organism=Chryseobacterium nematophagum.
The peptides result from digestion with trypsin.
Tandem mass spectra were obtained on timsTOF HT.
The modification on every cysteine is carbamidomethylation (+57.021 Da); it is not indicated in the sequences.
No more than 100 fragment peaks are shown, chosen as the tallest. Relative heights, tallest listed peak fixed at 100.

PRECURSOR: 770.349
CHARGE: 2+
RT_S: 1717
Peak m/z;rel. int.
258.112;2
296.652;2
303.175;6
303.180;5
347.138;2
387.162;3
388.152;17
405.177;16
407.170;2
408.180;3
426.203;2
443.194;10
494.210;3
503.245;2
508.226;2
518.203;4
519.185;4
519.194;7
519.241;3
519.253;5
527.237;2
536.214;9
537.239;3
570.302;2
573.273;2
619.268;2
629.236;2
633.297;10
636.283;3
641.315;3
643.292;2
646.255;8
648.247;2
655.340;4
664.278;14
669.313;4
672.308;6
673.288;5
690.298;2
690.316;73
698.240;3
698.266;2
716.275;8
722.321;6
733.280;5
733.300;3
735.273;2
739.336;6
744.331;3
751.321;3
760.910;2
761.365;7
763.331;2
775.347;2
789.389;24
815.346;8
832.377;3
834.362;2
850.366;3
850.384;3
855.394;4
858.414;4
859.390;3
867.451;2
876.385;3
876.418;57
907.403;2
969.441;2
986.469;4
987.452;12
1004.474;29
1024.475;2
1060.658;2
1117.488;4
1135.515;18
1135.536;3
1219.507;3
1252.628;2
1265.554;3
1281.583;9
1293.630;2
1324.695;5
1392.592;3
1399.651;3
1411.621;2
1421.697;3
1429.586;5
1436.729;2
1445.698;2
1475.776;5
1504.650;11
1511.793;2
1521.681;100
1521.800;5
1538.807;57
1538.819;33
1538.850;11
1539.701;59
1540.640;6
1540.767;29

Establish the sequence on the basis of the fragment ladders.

The precursor is at m/z 770.349, its charge is 2+, and its neutral mass is 1538.683 Da.

y ions read from the C-terminal end; the starting point is water plus a proton (19.018):
y2 303.175: +284.157 = possibly Q + R
y4 519.253: +216.078 = possibly D + T, or E + S
y5 633.297: +114.044 = N
y6 690.316: +57.019 = G
y7 789.389: +99.073 = V
y8 876.418: +87.029 = S
y9 1004.474: +128.056 = Q
y10 1135.515: +131.041 = M
y12 1411.621: +276.106 = possibly E + F
Subtract the last y ion from the whole peptide (MH+): 128.07 = Q

Stepping through the b ions from the N-terminus, beginning from a proton (1.007):
b2 258.112: +257.105 = possibly A + W, or E + Q
b3 405.177: +147.065 = F
b4 536.214: +131.037 = M
b5 664.278: +128.064 = Q
b6 751.321: +87.043 = S
b7 850.384: +99.063 = V
b8 907.403: +57.019 = G

The complement of y 1411.621 lies 129.04 from b 258.112: E

Partial sequence: QEFMQSVGN[216.078 Da][284.157 Da].

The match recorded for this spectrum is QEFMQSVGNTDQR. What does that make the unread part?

TD accounts for the 216.078 gap (calc. 216.075).
QR accounts for the 284.157 gap (calc. 284.160).
The whole peptide comes to 1538.678 Da, against 1538.683 measured.

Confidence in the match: 99%
Assigned peaks: 258.112 = b2 | 303.175 = y2 | 347.138 = int(MQS) | 387.162 = b3-H2O | 388.152 = b3-NH3 | 405.177 = b3 | 494.210 = int(FMQS) | 508.226 = a4 | 518.203 = b4-H2O | 519.194 = b4-NH3 | 519.253 = y4 | 536.214 = b4 | 633.297 = y5 | 636.283 = a5 | 646.255 = b5-H2O | 664.278 = b5 | 672.308 = y6-H2O | 673.288 = y6-NH3 | 690.316 = y6 | 733.300 = b6-H2O | 751.321 = b6 | 789.389 = y7 | 832.377 = b7-H2O | 850.384 = b7 | 858.414 = y8-H2O | 859.390 = y8-NH3 | 876.418 = y8 | 907.403 = b8 | 986.469 = y9-H2O | 987.452 = y9-NH3 | 1004.474 = y9 | 1117.488 = y10-H2O | 1135.515 = y10 | 1219.507 = b11-H2O | 1265.554 = y11-NH3 | 1411.621 = y12